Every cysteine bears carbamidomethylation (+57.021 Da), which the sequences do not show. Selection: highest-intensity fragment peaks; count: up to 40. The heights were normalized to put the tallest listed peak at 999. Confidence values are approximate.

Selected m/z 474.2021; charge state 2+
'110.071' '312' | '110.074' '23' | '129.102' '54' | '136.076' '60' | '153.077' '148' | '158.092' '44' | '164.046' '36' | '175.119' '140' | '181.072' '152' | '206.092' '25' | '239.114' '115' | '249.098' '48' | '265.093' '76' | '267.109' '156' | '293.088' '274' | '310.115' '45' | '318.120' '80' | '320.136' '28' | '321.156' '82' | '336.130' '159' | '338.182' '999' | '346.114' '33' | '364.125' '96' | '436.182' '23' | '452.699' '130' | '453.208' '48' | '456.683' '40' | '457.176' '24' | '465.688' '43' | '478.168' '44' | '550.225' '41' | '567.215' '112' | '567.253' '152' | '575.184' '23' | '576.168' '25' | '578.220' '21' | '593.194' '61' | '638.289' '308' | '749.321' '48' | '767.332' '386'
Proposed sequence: [Carbamyl]-HEANDYR
Conf.: 0.99
PTMs: carbamylation on the N-terminus
Formula: C38H54N14O15
Precursor mass error: +0.4 ppm
Explained intensity: 67%
Backbone bonds with an ion: 6 of 6
Protein's organism: Homo sapiens
Measured neutral mass: 946.390 Da
Peak labels: imm. H 110.071, imm. Y 136.076, a1 153.077, y1-17 158.092, y1 175.119, b1 181.072, b2 310.115, y2-17 321.156, y2 338.182, y3-17 436.182, y3 453.208, precursor-17^2 465.688, b4-17 478.168, y4-17 550.225, y4 567.253, b5-17 593.194, y5 638.289, y6-18 749.321, y6 767.332

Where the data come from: Organism: Homo sapiens. The protease here was trypsin. The fragments were produced by HCD.